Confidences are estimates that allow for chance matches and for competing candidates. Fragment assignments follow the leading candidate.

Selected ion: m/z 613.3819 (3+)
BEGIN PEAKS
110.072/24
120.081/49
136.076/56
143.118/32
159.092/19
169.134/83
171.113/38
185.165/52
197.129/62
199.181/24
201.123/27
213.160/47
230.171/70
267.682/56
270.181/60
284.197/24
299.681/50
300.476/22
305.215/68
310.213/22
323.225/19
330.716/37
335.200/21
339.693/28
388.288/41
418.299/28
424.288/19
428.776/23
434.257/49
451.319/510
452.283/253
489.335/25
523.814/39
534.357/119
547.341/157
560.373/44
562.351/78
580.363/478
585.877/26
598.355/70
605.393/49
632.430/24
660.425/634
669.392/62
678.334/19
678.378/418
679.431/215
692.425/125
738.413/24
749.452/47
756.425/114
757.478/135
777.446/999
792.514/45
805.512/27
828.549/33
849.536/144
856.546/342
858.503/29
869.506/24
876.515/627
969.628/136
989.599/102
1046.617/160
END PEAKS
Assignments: 120.081 [immonium F] | 143.118 [int(LG-CO)] | 171.113 [int(LG)] | 185.165 [int(VL-CO)] | 213.160 [int(VL)] | 270.181 [int(VLG)] | 284.197 [int(LGL)] | 305.215 [intact tag] | 424.288 [a1] | 451.319 [y1] | 452.283 [b1] | 562.351 [y2-H2O] | 580.363 [y2] | 678.378 [b3] | 679.431 [y3] | 749.452 [a4] | 777.446 [b4] | 792.514 [y4] | 849.536 [y5] | 858.503 [b5-H2O] | 876.515 [b5] | 989.599 [b6] | 1046.617 [b7]
Peptide: (tmtpro)-FPEVVLGLVEK(tmtpro)
Certainty: 0.99
Formula: C75[13C]14H146N14[15N]4O22
Calculated monoisotopic mass: 1837.1210 Da
Mass error: +1.6 ppm
Explained intensity: 60%
Bond coverage: 9 of 10
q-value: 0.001
Protein match: DNA-directed DNA/RNA polymerase mu (POLM, A0A9F2QXV8)
Location: 28-38
Precursor neutral mass: 1837.124 Da
Residues the ladder does not order: P2-E3

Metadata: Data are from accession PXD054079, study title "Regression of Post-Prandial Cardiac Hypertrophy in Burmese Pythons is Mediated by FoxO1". The sample derives from Python bivittatus. Protein digestion was performed with trypsin. Measured on Q Exactive HF-X. Charge deconvolution was applied to those fragments whose charge was readable.